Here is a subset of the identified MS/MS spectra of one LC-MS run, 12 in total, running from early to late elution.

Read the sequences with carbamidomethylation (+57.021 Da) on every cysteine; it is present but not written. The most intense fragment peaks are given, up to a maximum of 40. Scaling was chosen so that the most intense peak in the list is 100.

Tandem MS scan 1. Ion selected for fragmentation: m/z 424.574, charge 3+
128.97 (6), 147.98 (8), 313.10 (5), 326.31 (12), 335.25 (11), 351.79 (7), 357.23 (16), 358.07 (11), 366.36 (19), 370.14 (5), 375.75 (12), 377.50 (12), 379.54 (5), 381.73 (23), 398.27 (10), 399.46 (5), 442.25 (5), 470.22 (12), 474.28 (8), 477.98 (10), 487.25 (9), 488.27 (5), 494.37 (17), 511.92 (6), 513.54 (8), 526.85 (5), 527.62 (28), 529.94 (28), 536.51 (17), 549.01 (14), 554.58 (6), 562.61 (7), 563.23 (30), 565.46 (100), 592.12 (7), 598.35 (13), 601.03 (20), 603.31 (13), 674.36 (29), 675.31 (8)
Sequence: AERIKAERVAE (99%)
Monoisotopic mass: 1270.6993 Da | Taxon: Schizosaccharomyces pombe | Order not fixed by the main ion series: V9-A10
What each peak is:
y(6): 674.36
y(10)²⁺: 601.03
y(9)²⁺: 536.51
b(3): 357.23
b(5): 598.35
y(5): 603.31
b(6)-H2O²⁺: 326.31
b(4): 470.22
b(6)²⁺: 335.25
b(8)²⁺: 477.98
y(4): 474.28
y(1): 147.98
y(6) M+1: 675.31
a(4): 442.25

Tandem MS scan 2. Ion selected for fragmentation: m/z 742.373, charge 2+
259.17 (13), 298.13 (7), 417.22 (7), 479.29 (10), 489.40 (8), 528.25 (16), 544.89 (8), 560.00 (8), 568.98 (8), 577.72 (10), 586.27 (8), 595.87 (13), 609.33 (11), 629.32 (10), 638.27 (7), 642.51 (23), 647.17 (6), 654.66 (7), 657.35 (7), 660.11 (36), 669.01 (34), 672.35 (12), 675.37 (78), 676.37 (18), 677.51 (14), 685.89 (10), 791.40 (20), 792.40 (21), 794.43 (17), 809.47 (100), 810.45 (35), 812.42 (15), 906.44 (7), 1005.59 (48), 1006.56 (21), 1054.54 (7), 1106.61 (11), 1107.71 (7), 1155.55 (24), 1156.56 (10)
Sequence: LSKTNQHPVTTEE (99%)
Monoisotopic mass: 1482.7314 Da | Taxon: Schizosaccharomyces pombe | Order not fixed by the main ion series: N5-Q6, T11-E12
What each peak is:
b(7): 809.47
y(6): 675.37
b(9): 1005.59
b(7) M+1: 810.45
b(12)²⁺: 669.01
y(10): 1155.55
y(11)²⁺: 642.51
b(9) M+1: 1006.56
b(7)-NH3: 792.40
b(7)-H2O: 791.40
y(6) M+1: 676.37
y(7)-H2O: 794.43
y(7): 812.42
y(2)-H2O: 259.17
b(6): 672.35
b(10): 1106.61
y(4): 479.29
y(12)²⁺: 685.89
y(10) M+1: 1156.56
y(6)-H2O: 657.35
y(9): 1054.54
b(8): 906.44
b(10) M+1: 1107.71

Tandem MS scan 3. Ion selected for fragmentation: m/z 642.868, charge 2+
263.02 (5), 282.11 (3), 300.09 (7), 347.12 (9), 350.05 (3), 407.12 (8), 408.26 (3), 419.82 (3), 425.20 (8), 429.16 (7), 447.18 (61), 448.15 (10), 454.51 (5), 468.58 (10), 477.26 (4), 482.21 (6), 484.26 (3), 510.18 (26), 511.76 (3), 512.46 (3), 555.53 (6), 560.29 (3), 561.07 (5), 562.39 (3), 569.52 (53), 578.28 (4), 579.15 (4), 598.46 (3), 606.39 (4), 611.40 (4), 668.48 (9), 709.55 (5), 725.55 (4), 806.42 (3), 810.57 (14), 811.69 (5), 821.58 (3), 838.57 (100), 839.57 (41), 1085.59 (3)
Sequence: AKKRLAGIPSDE (99%)
Monoisotopic mass: 1283.7197 Da | Taxon: Schizosaccharomyces pombe | Order not fixed by the main ion series: A1-K2, K3-R4, L5-A6, D11-E12
What each peak is:
b(8): 838.57
y(4): 447.18
b(11)²⁺ or a(5): 569.52
b(8) M+1: 839.57
a(8): 810.57
y(4) M+1: 448.15
b(9)²⁺: 468.58
b(6): 668.48
y(4)-H2O: 429.16
y(2): 263.02
b(7): 725.55
y(10): 1085.59
y(3): 350.05
b(4): 484.26
y(5): 560.29
b(8)-NH3: 821.58

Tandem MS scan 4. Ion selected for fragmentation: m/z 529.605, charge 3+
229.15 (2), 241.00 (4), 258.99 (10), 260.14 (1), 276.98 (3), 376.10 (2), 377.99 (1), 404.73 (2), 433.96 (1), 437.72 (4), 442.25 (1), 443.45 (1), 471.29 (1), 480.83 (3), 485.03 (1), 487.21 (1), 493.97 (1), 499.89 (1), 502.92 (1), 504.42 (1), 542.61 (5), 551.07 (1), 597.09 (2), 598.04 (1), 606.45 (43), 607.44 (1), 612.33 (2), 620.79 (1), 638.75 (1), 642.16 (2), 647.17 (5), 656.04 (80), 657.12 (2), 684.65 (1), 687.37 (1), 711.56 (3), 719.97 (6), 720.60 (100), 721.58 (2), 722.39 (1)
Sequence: AKKAAAAAAEEAQVEE (90%)
Monoisotopic mass: 1585.7948 Da | Taxon: Schizosaccharomyces pombe | Order not fixed by the main ion series: A1-A12
What each peak is:
b(15)²⁺: 720.60
b(14)²⁺: 656.04
b(13)²⁺: 606.45
y(2)-H2O: 258.99
b(12)²⁺: 542.61
b(14)³⁺: 437.72
b(15)³⁺: 480.83
y(2): 276.98
b(15)-H2O²⁺: 711.56

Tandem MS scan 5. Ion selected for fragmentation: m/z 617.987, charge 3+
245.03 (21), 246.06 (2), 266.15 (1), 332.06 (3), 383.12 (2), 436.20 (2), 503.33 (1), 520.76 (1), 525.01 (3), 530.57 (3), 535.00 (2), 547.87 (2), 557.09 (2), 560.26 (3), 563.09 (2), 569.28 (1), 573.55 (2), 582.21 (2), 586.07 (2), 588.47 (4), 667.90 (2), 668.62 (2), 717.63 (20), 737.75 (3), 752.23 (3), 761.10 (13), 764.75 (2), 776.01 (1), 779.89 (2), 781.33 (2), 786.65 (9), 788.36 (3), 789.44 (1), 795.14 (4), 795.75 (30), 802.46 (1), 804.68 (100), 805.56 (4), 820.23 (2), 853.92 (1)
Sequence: HKPQPSLKTTTDVSSPE (99%)
Monoisotopic mass: 1850.9374 Da | Taxon: Schizosaccharomyces pombe | Order not fixed by the main ion series: H1-L7, K8-V13, P16-E17
What each peak is:
b(15)²⁺: 804.68
b(15)-H2O²⁺ or b(15)-NH3²⁺: 795.75
y(2): 245.03
b(13)²⁺: 717.63
b(14)²⁺: 761.10
y(3): 332.06
b(7): 788.36
b(7) M+1: 789.44

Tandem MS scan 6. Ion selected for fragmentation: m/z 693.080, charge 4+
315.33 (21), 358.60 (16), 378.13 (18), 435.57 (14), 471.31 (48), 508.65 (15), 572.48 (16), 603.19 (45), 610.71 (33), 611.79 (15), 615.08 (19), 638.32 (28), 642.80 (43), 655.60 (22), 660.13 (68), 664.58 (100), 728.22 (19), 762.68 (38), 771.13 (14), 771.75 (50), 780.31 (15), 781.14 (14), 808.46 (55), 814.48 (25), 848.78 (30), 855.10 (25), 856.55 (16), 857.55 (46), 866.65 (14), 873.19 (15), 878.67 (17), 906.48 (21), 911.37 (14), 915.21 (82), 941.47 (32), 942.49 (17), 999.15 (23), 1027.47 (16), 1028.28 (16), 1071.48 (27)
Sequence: HAVSPHSGPAPPSYSSLASNDNKHQSP (90%)
Monoisotopic mass: 2768.2903 Da | Taxon: Schizosaccharomyces pombe | Order not fixed by the main ion series: H1-H6, P9-A10, P12-S16, L17-Q25, S26-P27
What each peak is:
y(17)²⁺: 915.21
b(10)²⁺: 471.31
y(17)³⁺: 610.71
b(10): 941.47
y(21)²⁺: 1071.48
y(19)²⁺: 999.15
b(6)²⁺: 315.33
b(10) M+1: 942.49
b(7)²⁺: 358.60
y(20)²⁺: 1027.47
b(25)³⁺: 856.55
b(16)²⁺: 780.31
y(16)²⁺: 866.65

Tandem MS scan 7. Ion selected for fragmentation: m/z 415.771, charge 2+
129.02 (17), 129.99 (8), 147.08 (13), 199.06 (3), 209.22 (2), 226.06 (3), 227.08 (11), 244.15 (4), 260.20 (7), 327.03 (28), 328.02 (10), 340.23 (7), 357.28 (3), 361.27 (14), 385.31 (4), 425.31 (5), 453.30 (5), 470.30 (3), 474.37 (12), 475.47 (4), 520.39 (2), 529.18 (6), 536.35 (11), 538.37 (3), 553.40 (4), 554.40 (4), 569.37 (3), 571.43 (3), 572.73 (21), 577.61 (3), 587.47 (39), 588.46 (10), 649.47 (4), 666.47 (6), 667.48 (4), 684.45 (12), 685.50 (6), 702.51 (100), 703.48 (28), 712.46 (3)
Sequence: KDLITLK (99%)
Monoisotopic mass: 829.5273 Da | Taxon: Schizosaccharomyces pombe | Order not fixed by the main ion series: none
What each peak is:
y(6): 702.51
y(5): 587.47
y(6) M+1: 703.48
y(1)-H2O: 129.02
y(3): 361.27
y(1): 147.08
b(6): 684.45
y(4): 474.37
b(2)-NH3: 227.08
y(5) M+1: 588.46
b(3)-NH3: 340.23
y(2): 260.20
b(6)-H2O: 666.47
b(4)-NH3: 453.30
b(5)-NH3: 554.40
y(4) M+1: 475.47
b(2): 244.15
b(5)-H2O: 553.40
b(4): 470.30
b(2)-H2O: 226.06
b(5): 571.43
b(3): 357.28
y(5)-H2O: 569.37

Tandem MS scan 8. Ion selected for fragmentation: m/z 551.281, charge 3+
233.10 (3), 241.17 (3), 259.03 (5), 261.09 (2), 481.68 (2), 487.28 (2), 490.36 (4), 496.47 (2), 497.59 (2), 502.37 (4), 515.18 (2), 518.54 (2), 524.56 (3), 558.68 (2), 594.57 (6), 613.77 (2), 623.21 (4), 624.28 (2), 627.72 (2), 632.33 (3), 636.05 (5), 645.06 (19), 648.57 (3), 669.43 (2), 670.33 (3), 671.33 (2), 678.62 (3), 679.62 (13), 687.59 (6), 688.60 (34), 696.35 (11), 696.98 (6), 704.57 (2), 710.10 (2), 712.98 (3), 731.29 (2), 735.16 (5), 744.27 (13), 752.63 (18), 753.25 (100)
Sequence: FLQANKRDITTSEE (99%)
Monoisotopic mass: 1650.8213 Da | Taxon: Schizosaccharomyces pombe | Order not fixed by the main ion series: F1-L2, A4-D8, I9-T10
What each peak is:
b(12)²⁺: 688.60
b(11)²⁺: 645.06
y(13)²⁺ or b(13)²⁺: 752.63
y(12)²⁺: 696.35
b(10)²⁺: 594.57
a(2): 233.10
y(11)²⁺: 632.33
b(8)²⁺: 487.28
b(2): 261.09

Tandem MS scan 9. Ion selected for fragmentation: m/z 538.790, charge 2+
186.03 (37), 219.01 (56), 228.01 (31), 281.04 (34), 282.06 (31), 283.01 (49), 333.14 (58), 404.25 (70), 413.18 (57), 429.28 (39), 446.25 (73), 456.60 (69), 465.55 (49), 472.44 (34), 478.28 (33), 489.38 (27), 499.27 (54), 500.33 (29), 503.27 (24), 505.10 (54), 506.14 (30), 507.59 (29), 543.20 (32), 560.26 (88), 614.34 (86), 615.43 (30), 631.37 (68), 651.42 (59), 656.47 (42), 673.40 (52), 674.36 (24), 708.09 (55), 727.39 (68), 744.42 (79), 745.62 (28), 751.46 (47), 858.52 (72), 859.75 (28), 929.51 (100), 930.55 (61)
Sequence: GKFALNLNAE (99%)
Monoisotopic mass: 1075.5662 Da | Taxon: Schizosaccharomyces pombe | Order not fixed by the main ion series: G1-K2
What each peak is:
b(9): 929.51
y(5): 560.26
y(7): 744.42
y(4): 446.25
b(8): 858.52
b(4): 404.25
b(6): 631.37
b(9) M+1: 930.55
y(3): 333.14
y(2): 219.01
b(5)-H2O: 499.27
y(6): 673.40
b(2): 186.03
y(7) M+1: 745.62
a(5): 489.38
y(6) M+1: 674.36

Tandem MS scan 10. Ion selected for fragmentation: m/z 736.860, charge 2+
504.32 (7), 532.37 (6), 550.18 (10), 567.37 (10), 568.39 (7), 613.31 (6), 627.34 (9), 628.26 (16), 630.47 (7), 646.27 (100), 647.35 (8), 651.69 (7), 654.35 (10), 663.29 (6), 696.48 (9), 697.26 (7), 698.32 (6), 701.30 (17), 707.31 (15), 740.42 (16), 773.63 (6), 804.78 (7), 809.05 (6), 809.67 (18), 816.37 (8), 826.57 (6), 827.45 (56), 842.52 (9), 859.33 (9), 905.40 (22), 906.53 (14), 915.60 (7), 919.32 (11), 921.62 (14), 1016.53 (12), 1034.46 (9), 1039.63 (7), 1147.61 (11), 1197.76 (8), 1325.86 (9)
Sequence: IVIIDDASPDGTQE (99%)
Monoisotopic mass: 1471.7042 Da | Taxon: Schizosaccharomyces pombe | Order not fixed by the main ion series: I1-I3, D6-A7, P9-D10, G11-T12
What each peak is:
y(6): 646.27
b(8): 827.45
b(8)-H2O: 809.67
y(6)-H2O: 628.26
b(7): 740.42
y(11): 1147.61
y(9): 919.32
y(10): 1034.46
b(13): 1325.86
y(6) M+1: 647.35
b(12): 1197.76
b(10): 1039.63
y(5)-NH3: 532.37

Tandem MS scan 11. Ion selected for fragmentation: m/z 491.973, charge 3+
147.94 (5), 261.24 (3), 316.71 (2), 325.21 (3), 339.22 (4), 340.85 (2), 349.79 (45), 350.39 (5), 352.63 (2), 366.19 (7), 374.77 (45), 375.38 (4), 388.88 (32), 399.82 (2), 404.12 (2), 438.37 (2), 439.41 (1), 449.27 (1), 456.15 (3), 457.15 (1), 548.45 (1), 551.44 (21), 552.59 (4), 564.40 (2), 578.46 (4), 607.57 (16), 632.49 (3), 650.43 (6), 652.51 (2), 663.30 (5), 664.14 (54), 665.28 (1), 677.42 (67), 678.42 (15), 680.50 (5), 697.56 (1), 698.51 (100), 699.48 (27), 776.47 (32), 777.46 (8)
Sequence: LVHIDVVPKVLLE (99%)
Monoisotopic mass: 1472.8967 Da | Taxon: Schizosaccharomyces pombe | Order not fixed by the main ion series: L1-H3, I4-D5, P8-L11
What each peak is:
y(6): 698.51
b(6): 677.42
b(12)²⁺: 664.14
y(6)²⁺: 349.79
b(7)²⁺: 388.88
b(7): 776.47
y(6) M+1: 699.48
b(11)²⁺: 607.57
b(6) M+1: 678.42
b(7) M+1: 777.46
b(3): 350.39
y(6)-H2O: 680.50
y(1): 147.94
b(5): 578.46
b(6)²⁺: 339.22
y(2): 261.24

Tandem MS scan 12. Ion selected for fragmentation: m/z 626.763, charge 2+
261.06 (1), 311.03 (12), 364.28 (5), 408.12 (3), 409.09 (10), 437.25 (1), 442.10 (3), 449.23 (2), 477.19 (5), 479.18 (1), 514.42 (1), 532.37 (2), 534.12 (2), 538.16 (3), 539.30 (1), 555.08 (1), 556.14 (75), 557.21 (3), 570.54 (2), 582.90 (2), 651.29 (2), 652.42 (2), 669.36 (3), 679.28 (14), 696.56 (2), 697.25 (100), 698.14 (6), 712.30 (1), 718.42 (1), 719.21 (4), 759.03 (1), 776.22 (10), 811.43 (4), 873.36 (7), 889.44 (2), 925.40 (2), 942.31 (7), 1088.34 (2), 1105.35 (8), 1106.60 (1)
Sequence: TDFLGYNMYE (99%)
Monoisotopic mass: 1251.5118 Da | Taxon: Schizosaccharomyces pombe | Order not fixed by the main ion series: T1-F3
What each peak is:
b(6): 697.25
y(4): 556.14
b(6)-H2O: 679.28
y(2): 311.03
y(6): 776.22
b(9): 1105.35
b(8): 942.31
b(6) M+1: 698.14
b(4): 477.19
b(3): 364.28
y(5): 719.21
b(7): 811.43
a(6): 669.36
y(4)-H2O: 538.16
y(3): 442.10
y(4) M+1: 557.21
y(7): 889.44
y(4)-H2O M+1: 539.30

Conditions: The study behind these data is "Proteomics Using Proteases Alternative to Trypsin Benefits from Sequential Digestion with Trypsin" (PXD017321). The sample comes from Schizosaccharomyces pombe OY26. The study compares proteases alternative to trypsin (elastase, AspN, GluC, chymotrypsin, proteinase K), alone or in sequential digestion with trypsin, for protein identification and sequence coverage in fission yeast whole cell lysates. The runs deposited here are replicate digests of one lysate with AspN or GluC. The sample: strain: oy26; material: whole cell lysate; extract: in-gel digest with GluC. Proteolytic enzyme: Glu-C. Acquired on LTQ Orbitrap Elite with CID. MS2 resolution: low (0.5 m/z tolerance).